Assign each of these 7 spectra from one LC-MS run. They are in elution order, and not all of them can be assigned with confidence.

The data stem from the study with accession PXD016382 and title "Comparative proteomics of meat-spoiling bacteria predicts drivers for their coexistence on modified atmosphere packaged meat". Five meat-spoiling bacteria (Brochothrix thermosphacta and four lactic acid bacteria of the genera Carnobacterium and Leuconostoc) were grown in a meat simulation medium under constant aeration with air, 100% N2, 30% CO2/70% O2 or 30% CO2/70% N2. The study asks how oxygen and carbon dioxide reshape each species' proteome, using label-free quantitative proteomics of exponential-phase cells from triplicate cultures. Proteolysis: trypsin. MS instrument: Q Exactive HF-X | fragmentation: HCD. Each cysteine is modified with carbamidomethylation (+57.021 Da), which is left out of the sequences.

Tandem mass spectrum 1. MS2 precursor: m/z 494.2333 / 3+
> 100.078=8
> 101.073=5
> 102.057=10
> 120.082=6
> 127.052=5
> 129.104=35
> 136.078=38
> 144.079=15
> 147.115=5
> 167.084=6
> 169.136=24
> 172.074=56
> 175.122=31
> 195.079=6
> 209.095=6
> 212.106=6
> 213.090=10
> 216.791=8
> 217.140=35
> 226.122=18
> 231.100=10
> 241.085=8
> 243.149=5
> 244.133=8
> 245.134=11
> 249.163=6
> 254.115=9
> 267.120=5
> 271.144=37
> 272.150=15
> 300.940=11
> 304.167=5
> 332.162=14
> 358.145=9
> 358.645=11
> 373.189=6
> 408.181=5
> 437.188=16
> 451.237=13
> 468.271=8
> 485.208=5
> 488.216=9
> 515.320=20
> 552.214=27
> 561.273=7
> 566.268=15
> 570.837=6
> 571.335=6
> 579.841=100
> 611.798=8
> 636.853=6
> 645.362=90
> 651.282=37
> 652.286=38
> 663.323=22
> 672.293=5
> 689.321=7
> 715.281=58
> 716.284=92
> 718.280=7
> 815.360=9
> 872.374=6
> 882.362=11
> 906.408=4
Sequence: EETSKDQPDFER (0.90)
Calculated mass: 1479.6478 Da; Error: +20.4 ppm; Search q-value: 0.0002; Protein's organism: Carnobacterium divergens
Fragment ions:
> 100.078=8 = none
> 101.073=5 = immonium Q
> 102.057=10 = a1
> 120.082=6 = immonium F
> 127.052=5 = none
> 129.104=35 = none
> 136.078=38 = none
> 144.079=15 = none
> 147.115=5 = none
> 167.084=6 = none
> 169.136=24 = none
> 172.074=56 = none
> 175.122=31 = y1
> 195.079=6 = none
> 209.095=6 = none
> 212.106=6 = none
> 213.090=10 = none
> 216.791=8 = none
> 217.140=35 = none
> 226.122=18 = y3++
> 231.100=10 = a2
> 241.085=8 = b2-H2O
> 243.149=5 = none
> 244.133=8 = none
> 245.134=11 = none
> 249.163=6 = none
> 254.115=9 = none
> 267.120=5 = none
> 271.144=37 = none
> 272.150=15 = none
> 300.940=11 = none
> 304.167=5 = y2
> 332.162=14 = y5++
> 358.145=9 = none
> 358.645=11 = none
> 373.189=6 = none
> 408.181=5 = none
> 437.188=16 = none
> 451.237=13 = y3
> 468.271=8 = none
> 485.208=5 = none
> 488.216=9 = none
> 515.320=20 = none
> 552.214=27 = none
> 561.273=7 = y9++
> 566.268=15 = y4
> 570.837=6 = none
> 571.335=6 = none
> 579.841=100 = none
> 611.798=8 = y10++
> 636.853=6 = none
> 645.362=90 = none
> 651.282=37 = none
> 652.286=38 = none
> 663.323=22 = y5
> 672.293=5 = b6-H2O
> 689.321=7 = none
> 715.281=58 = none
> 716.284=92 = none
> 718.280=7 = none
> 815.360=9 = none
> 872.374=6 = none
> 882.362=11 = none
> 906.408=4 = y7
Apparently also in the isolation window: NGVYDM[Oxidation]DR/2 at m/z 493.21, with b2 172.074, b3 271.144, y3 437.188, y4 552.214, y5 715.281

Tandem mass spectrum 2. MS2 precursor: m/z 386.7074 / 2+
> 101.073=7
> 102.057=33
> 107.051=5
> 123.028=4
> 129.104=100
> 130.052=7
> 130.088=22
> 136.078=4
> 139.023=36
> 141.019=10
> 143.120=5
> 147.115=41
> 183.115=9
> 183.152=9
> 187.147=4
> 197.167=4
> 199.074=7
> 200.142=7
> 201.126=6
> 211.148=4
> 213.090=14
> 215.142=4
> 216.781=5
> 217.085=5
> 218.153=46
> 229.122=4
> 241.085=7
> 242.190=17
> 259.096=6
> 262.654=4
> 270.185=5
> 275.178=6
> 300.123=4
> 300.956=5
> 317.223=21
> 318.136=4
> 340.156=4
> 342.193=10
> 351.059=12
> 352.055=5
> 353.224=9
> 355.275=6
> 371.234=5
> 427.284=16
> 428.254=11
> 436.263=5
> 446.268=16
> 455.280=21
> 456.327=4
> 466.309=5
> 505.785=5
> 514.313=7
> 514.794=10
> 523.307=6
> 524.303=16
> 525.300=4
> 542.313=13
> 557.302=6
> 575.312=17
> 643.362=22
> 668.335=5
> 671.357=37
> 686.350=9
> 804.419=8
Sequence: TNDPAVR (0.85)
Calculated mass: 771.3875 Da; Error: +16.5 ppm; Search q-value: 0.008; Protein's organism: Carnobacterium maltaromaticum
Fragment ions:
> 101.073=7 = none
> 102.057=33 = none
> 107.051=5 = none
> 123.028=4 = none
> 129.104=100 = none
> 130.052=7 = none
> 130.088=22 = none
> 136.078=4 = none
> 139.023=36 = none
> 141.019=10 = none
> 143.120=5 = none
> 147.115=41 = none
> 183.115=9 = none
> 183.152=9 = none
> 187.147=4 = none
> 197.167=4 = none
> 199.074=7 = b2-NH3
> 200.142=7 = none
> 201.126=6 = none
> 211.148=4 = none
> 213.090=14 = none
> 215.142=4 = none
> 216.781=5 = none
> 217.085=5 = none
> 218.153=46 = none
> 229.122=4 = none
> 241.085=7 = none
> 242.190=17 = none
> 259.096=6 = none
> 262.654=4 = none
> 270.185=5 = none
> 275.178=6 = none
> 300.123=4 = none
> 300.956=5 = none
> 317.223=21 = none
> 318.136=4 = none
> 340.156=4 = none
> 342.193=10 = none
> 351.059=12 = none
> 352.055=5 = none
> 353.224=9 = none
> 355.275=6 = none
> 371.234=5 = none
> 427.284=16 = none
> 428.254=11 = none
> 436.263=5 = none
> 446.268=16 = none
> 455.280=21 = none
> 456.327=4 = none
> 466.309=5 = none
> 505.785=5 = none
> 514.313=7 = none
> 514.794=10 = none
> 523.307=6 = none
> 524.303=16 = none
> 525.300=4 = none
> 542.313=13 = none
> 557.302=6 = y5
> 575.312=17 = none
> 643.362=22 = none
> 668.335=5 = none
> 671.357=37 = y6
> 686.350=9 = none
> 804.419=8 = none

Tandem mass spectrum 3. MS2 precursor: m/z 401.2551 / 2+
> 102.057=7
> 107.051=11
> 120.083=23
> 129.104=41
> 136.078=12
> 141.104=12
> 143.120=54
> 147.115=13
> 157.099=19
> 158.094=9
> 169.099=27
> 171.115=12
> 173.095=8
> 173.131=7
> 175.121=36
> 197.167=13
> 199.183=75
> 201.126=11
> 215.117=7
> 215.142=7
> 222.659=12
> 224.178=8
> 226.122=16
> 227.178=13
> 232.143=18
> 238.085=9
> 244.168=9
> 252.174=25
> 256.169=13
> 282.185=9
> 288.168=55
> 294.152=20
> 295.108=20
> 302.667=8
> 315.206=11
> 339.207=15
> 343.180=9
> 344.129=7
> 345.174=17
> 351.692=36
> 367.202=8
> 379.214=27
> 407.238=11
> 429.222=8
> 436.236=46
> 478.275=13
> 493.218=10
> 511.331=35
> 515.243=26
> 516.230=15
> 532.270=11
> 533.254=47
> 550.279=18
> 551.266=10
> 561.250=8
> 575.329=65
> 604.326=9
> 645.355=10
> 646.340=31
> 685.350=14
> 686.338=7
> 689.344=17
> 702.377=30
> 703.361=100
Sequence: LIPAIM[Oxidation]K (0.99)
Calculated mass: 800.4830 Da; Error: +15.8 ppm; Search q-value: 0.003; Protein's organism: Carnobacterium divergens
Fragment ions:
> 102.057=7 = none
> 107.051=11 = none
> 120.083=23 = none
> 129.104=41 = y1-H2O
> 136.078=12 = none
> 141.104=12 = none
> 143.120=54 = none
> 147.115=13 = y1
> 157.099=19 = none
> 158.094=9 = none
> 169.099=27 = none
> 171.115=12 = none
> 173.095=8 = none
> 173.131=7 = none
> 175.121=36 = none
> 197.167=13 = none
> 199.183=75 = a2
> 201.126=11 = none
> 215.117=7 = none
> 215.142=7 = none
> 222.659=12 = none
> 224.178=8 = none
> 226.122=16 = none
> 227.178=13 = b2
> 232.143=18 = none
> 238.085=9 = none
> 244.168=9 = none
> 252.174=25 = none
> 256.169=13 = y5-CH4SO++
> 282.185=9 = int. IPA
> 288.168=55 = y5++
> 294.152=20 = y2
> 295.108=20 = none
> 302.667=8 = none
> 315.206=11 = none
> 339.207=15 = none
> 343.180=9 = none
> 344.129=7 = none
> 345.174=17 = none
> 351.692=36 = none
> 367.202=8 = none
> 379.214=27 = none
> 407.238=11 = y3
> 429.222=8 = int. PAIM[Oxidation]
> 436.236=46 = none
> 478.275=13 = y4
> 493.218=10 = none
> 511.331=35 = y5-CH4SO
> 515.243=26 = none
> 516.230=15 = none
> 532.270=11 = none
> 533.254=47 = none
> 550.279=18 = none
> 551.266=10 = none
> 561.250=8 = none
> 575.329=65 = y5
> 604.326=9 = none
> 645.355=10 = none
> 646.340=31 = none
> 685.350=14 = none
> 686.338=7 = none
> 689.344=17 = none
> 702.377=30 = none
> 703.361=100 = none

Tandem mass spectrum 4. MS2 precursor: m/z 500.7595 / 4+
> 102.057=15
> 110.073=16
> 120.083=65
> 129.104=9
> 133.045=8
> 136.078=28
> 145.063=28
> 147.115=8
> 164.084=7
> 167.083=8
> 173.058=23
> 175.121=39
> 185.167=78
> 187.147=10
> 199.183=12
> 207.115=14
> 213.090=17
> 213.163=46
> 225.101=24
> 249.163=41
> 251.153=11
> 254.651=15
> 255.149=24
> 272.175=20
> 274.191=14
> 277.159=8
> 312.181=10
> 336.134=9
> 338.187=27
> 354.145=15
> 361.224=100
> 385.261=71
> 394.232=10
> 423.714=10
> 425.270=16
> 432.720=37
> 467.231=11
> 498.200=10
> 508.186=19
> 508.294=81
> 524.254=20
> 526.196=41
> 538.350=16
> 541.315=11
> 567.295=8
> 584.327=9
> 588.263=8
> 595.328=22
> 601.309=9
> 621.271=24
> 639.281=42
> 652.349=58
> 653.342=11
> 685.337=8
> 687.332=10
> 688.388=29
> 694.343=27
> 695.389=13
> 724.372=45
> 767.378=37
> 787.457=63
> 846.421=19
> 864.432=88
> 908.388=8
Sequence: CSRPSVCNSAETLLIHR (0.90)
Calculated mass: 1998.9728 Da; Error: +18.0 ppm; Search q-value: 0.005; Protein's organism: Carnobacterium divergens
Fragment ions:
> 102.057=15 = immonium E
> 110.073=16 = immonium H
> 120.083=65 = none
> 129.104=9 = none
> 133.045=8 = a1
> 136.078=28 = none
> 145.063=28 = none
> 147.115=8 = none
> 164.084=7 = none
> 167.083=8 = none
> 173.058=23 = none
> 175.121=39 = y1
> 185.167=78 = none
> 187.147=10 = none
> 199.183=12 = none
> 207.115=14 = none
> 213.090=17 = none
> 213.163=46 = none
> 225.101=24 = none
> 249.163=41 = none
> 251.153=11 = none
> 254.651=15 = none
> 255.149=24 = none
> 272.175=20 = none
> 274.191=14 = none
> 277.159=8 = none
> 312.181=10 = y2
> 336.134=9 = none
> 338.187=27 = none
> 354.145=15 = none
> 361.224=100 = none
> 385.261=71 = none
> 394.232=10 = none
> 423.714=10 = none
> 425.270=16 = y3
> 432.720=37 = none
> 467.231=11 = none
> 498.200=10 = none
> 508.186=19 = none
> 508.294=81 = none
> 524.254=20 = none
> 526.196=41 = none
> 538.350=16 = y4
> 541.315=11 = none
> 567.295=8 = none
> 584.327=9 = none
> 588.263=8 = b5
> 595.328=22 = none
> 601.309=9 = none
> 621.271=24 = none
> 639.281=42 = none
> 652.349=58 = none
> 653.342=11 = none
> 685.337=8 = none
> 687.332=10 = b6
> 688.388=29 = none
> 694.343=27 = none
> 695.389=13 = none
> 724.372=45 = none
> 767.378=37 = none
> 787.457=63 = none
> 846.421=19 = none
> 864.432=88 = none
> 908.388=8 = none

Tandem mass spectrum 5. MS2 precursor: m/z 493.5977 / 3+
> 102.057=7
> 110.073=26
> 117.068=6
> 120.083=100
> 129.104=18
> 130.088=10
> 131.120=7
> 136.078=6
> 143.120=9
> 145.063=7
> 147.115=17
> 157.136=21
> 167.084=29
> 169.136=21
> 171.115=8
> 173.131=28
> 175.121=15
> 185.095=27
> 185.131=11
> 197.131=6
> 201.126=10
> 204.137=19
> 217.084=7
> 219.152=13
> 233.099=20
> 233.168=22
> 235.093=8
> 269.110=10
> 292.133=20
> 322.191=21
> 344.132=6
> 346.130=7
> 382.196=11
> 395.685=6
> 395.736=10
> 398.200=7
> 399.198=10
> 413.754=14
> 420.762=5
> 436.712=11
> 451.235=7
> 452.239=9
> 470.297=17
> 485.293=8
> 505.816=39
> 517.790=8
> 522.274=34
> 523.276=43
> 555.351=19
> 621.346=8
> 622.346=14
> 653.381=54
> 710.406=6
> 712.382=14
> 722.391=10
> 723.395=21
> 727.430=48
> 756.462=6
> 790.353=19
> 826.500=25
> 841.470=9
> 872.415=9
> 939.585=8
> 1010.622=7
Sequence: EMAIIMHPAPVNR (0.50)
Fragment ions:
> 102.057=7 = a1
> 110.073=26 = immonium H
> 117.068=6 = none
> 120.083=100 = none
> 129.104=18 = none
> 130.088=10 = none
> 131.120=7 = none
> 136.078=6 = none
> 143.120=9 = none
> 145.063=7 = none
> 147.115=17 = none
> 157.136=21 = none
> 167.084=29 = none
> 169.136=21 = none
> 171.115=8 = none
> 173.131=28 = none
> 175.121=15 = y1
> 185.095=27 = none
> 185.131=11 = none
> 197.131=6 = none
> 201.126=10 = none
> 204.137=19 = none
> 217.084=7 = none
> 219.152=13 = none
> 233.099=20 = a2
> 233.168=22 = none
> 235.093=8 = none
> 269.110=10 = none
> 292.133=20 = none
> 322.191=21 = none
> 344.132=6 = none
> 346.130=7 = none
> 382.196=11 = none
> 395.685=6 = none
> 395.736=10 = none
> 398.200=7 = none
> 399.198=10 = none
> 413.754=14 = none
> 420.762=5 = none
> 436.712=11 = none
> 451.235=7 = none
> 452.239=9 = none
> 470.297=17 = none
> 485.293=8 = none
> 505.816=39 = none
> 517.790=8 = y9++
> 522.274=34 = none
> 523.276=43 = none
> 555.351=19 = none
> 621.346=8 = none
> 622.346=14 = none
> 653.381=54 = y6
> 710.406=6 = none
> 712.382=14 = none
> 722.391=10 = none
> 723.395=21 = none
> 727.430=48 = none
> 756.462=6 = none
> 790.353=19 = none
> 826.500=25 = none
> 841.470=9 = none
> 872.415=9 = none
> 939.585=8 = none
> 1010.622=7 = none

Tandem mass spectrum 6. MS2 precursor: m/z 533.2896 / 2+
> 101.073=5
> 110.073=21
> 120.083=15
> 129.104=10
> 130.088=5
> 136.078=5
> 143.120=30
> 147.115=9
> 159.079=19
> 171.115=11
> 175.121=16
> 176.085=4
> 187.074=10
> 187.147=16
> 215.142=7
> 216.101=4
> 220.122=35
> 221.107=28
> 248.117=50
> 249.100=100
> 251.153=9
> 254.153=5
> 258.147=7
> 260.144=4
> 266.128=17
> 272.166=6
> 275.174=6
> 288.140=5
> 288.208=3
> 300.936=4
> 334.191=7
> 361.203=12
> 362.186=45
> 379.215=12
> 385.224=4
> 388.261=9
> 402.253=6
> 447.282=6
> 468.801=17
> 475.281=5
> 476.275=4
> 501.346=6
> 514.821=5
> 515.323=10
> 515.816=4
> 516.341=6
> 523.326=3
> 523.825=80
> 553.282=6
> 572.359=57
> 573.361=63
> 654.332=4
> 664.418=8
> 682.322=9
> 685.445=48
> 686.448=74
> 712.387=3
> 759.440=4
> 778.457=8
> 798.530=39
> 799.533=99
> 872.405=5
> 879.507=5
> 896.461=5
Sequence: DATNYLLQK (0.90)
Calculated mass: 1064.5502 Da; Error: +13.5 ppm; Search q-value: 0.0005
Fragment ions:
> 101.073=5 = immonium Q
> 110.073=21 = none
> 120.083=15 = none
> 129.104=10 = y1-H2O
> 130.088=5 = y1-NH3
> 136.078=5 = immonium Y
> 143.120=30 = none
> 147.115=9 = y1
> 159.079=19 = a2
> 171.115=11 = none
> 175.121=16 = none
> 176.085=4 = none
> 187.074=10 = b2
> 187.147=16 = none
> 215.142=7 = none
> 216.101=4 = none
> 220.122=35 = none
> 221.107=28 = none
> 248.117=50 = none
> 249.100=100 = none
> 251.153=9 = none
> 254.153=5 = none
> 258.147=7 = y2-NH3
> 260.144=4 = none
> 266.128=17 = none
> 272.166=6 = none
> 275.174=6 = y2
> 288.140=5 = none
> 288.208=3 = none
> 300.936=4 = none
> 334.191=7 = none
> 361.203=12 = none
> 362.186=45 = none
> 379.215=12 = none
> 385.224=4 = none
> 388.261=9 = y3
> 402.253=6 = none
> 447.282=6 = none
> 468.801=17 = none
> 475.281=5 = none
> 476.275=4 = none
> 501.346=6 = y4
> 514.821=5 = none
> 515.323=10 = none
> 515.816=4 = none
> 516.341=6 = none
> 523.326=3 = none
> 523.825=80 = none
> 553.282=6 = none
> 572.359=57 = none
> 573.361=63 = none
> 654.332=4 = none
> 664.418=8 = y5
> 682.322=9 = none
> 685.445=48 = none
> 686.448=74 = none
> 712.387=3 = none
> 759.440=4 = none
> 778.457=8 = y6
> 798.530=39 = none
> 799.533=99 = none
> 872.405=5 = none
> 879.507=5 = y7
> 896.461=5 = none
Apparently also in the isolation window: QHLIGLNIR/2 at m/z 532.33, with y1 175.121, b2 266.128, y2 288.208, b3 379.215, y3 402.253, y5 572.359, y6 685.445, y7 798.530

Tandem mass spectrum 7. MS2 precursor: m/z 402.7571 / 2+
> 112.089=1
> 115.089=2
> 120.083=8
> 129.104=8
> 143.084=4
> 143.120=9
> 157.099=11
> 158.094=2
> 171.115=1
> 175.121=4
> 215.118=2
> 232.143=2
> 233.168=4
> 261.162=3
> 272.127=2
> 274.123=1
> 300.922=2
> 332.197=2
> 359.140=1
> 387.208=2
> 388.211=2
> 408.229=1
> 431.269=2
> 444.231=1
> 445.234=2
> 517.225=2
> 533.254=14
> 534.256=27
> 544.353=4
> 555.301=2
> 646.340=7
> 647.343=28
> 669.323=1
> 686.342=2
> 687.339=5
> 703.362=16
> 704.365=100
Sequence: FLLVGAGK (0.90)
Calculated mass: 803.4905 Da; Error: +11.3 ppm; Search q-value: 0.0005; Protein's organism: Carnobacterium divergens
Fragment ions:
> 112.089=1 = none
> 115.089=2 = none
> 120.083=8 = immonium F
> 129.104=8 = none
> 143.084=4 = none
> 143.120=9 = none
> 157.099=11 = none
> 158.094=2 = none
> 171.115=1 = none
> 175.121=4 = none
> 215.118=2 = none
> 232.143=2 = none
> 233.168=4 = a2
> 261.162=3 = b2
> 272.127=2 = none
> 274.123=1 = none
> 300.922=2 = none
> 332.197=2 = y4
> 359.140=1 = none
> 387.208=2 = none
> 388.211=2 = none
> 408.229=1 = none
> 431.269=2 = y5
> 444.231=1 = none
> 445.234=2 = none
> 517.225=2 = none
> 533.254=14 = none
> 534.256=27 = none
> 544.353=4 = y6
> 555.301=2 = none
> 646.340=7 = none
> 647.343=28 = none
> 669.323=1 = none
> 686.342=2 = none
> 687.339=5 = none
> 703.362=16 = none
> 704.365=100 = none